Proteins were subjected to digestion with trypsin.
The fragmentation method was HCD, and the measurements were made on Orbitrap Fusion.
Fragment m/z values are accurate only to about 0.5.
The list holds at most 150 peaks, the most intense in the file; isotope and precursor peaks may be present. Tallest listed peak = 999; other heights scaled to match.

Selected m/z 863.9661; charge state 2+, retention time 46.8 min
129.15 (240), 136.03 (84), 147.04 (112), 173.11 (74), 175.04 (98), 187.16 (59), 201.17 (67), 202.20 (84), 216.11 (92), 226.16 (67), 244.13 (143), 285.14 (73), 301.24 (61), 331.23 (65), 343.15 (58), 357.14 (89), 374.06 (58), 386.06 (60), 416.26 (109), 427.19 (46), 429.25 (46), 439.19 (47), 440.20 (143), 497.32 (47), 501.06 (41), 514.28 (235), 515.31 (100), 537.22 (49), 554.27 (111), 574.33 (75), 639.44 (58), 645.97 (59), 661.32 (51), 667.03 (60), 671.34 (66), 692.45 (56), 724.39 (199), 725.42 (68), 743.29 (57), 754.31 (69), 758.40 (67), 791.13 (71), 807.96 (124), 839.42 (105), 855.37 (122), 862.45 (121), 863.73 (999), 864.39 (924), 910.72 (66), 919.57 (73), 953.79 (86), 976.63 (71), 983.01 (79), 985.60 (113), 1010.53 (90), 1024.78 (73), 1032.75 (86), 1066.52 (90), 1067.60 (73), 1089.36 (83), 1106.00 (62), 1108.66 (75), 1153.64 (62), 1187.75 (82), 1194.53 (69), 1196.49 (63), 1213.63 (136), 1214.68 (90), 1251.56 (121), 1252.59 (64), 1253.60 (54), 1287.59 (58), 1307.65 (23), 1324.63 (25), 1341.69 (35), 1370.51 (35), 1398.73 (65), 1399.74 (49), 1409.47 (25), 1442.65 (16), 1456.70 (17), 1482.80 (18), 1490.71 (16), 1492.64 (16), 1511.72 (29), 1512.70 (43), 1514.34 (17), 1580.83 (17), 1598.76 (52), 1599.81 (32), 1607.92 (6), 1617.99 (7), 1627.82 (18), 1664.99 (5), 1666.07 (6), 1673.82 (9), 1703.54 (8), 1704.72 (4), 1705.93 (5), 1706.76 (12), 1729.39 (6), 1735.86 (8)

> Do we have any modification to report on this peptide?
Nope.

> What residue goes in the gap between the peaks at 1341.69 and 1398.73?
Here the gap is 57.04, a match for glycine (G) with its residue mass of 57.02.

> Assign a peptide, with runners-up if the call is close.
KSLGQFNLDGINPAPR - 99%

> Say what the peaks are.
175.04 y1
343.15 y3
440.20 y4
554.27 y5
724.39 y7
839.42 y8
1066.52 y10
1213.63 y11
1341.69 y12
671.34 y12++
1398.73 y13
1511.72 y14
1598.76 y15
216.11 b2
514.28 b5
661.32 b6
1287.59 b12
537.22 y5-NH3
1196.49 y11-NH3
1324.63 y12-NH3
1580.83 y15-H2O
791.13 y15-H2O++
497.32 b5-NH3
758.40 b7-NH3
301.24 a3
515.31 b5 13C
725.42 y7 13C
1067.60 y10 13C
1214.68 y11 13C
1399.74 y13 13C
1599.81 y15 13C